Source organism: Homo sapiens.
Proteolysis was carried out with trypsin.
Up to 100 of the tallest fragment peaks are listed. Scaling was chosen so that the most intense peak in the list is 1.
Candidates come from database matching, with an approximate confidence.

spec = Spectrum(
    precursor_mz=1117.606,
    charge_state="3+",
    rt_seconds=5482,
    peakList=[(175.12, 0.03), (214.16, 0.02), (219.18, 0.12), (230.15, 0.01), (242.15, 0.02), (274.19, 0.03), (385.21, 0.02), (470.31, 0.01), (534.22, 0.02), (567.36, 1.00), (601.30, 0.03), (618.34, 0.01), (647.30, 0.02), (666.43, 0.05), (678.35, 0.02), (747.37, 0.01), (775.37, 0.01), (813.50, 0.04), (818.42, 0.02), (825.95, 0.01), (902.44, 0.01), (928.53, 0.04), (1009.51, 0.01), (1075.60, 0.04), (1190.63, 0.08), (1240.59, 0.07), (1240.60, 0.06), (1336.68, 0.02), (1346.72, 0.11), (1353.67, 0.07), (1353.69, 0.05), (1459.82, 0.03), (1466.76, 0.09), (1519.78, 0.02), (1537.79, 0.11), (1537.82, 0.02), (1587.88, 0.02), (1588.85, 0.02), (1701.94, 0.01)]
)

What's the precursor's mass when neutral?
The m/z less the proton mass (1.00728), all multiplied by 3, is 3349.796 Da.

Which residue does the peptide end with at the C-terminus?
Arginine (R).

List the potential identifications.
QLYNVEATSYALLALLQLK[+27.9949]DFDFVPPVVR
Estimated confidence: probable, 90%
Other possibilities: -

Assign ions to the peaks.
175.12 (y(1)) | 274.19 (y(2)) | 470.31 (y(4)) | 567.36 (y(5)) | 666.43 (y(6)) | 813.50 (y(7)) | 928.53 (y(8)) | 1075.60 (y(9)) | 1190.63 (y(10)) | 1346.72 (y(11)) | 1459.82 (y(12)) | 1587.88 (y(13)) | 242.15 (b(2)) | 618.34 (b(5)) | 747.37 (b(6)) | 818.42 (b(7)) | 1240.59 (b(11)) | 1353.67 (b(12)) | 1466.76 (b(13)) | 1537.79 (b(14)) | 1588.85 (b(28)(2+)) | 601.30 (b(5)-17) | 902.44 (b(8)-17) | 1519.78 (b(14)-18) | 214.16 (a(2)) | 385.21 (internal LK[+27.9949]D) | 534.22 (internal K[+27.9949]DFD)